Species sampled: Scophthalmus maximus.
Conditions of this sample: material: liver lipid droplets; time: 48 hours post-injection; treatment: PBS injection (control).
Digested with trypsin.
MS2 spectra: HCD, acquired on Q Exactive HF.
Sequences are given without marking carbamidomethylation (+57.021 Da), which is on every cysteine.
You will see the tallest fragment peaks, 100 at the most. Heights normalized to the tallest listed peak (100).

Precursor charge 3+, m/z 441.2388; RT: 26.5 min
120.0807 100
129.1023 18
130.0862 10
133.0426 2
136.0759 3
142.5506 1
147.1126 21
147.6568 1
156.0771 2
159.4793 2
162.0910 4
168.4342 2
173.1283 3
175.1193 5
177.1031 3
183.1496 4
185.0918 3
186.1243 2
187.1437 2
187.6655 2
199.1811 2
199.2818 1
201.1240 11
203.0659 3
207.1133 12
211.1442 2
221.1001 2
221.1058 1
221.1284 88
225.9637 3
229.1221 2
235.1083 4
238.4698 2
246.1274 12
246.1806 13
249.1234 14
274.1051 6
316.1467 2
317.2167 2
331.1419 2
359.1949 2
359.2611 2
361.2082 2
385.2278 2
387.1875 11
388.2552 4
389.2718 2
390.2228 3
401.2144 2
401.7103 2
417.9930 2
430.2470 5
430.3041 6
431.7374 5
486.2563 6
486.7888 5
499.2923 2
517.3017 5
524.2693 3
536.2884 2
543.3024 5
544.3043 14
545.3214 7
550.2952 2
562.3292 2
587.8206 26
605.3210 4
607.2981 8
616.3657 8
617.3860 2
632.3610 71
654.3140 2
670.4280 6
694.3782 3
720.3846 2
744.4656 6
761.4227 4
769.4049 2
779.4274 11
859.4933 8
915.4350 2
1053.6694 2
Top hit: FSDIDKVEAGLK
Confidence: near certain, 99%
Chemical formula: C59H96N14O20; Calculated mass: 1320.6925 Da; Precursor mass error: +1.5 ppm; Explained intensity: 39%; Bond coverage: 10 of 11
Fragment annotation: 147.1126 y1; 317.2167 y3; 388.2552 y4; 517.3017 y5; 616.3657 y6; 744.4656 y7; 859.4933 y8; 430.2470 y8^2; 486.7888 y9^2; 544.3043 y10^2; 587.8206 y11^2; 235.1083 b2; 129.1023 y1-H2O; 130.0862 y1-NH3; 499.2923 y5-H2O; 207.1133 a2; 120.0807 immonium F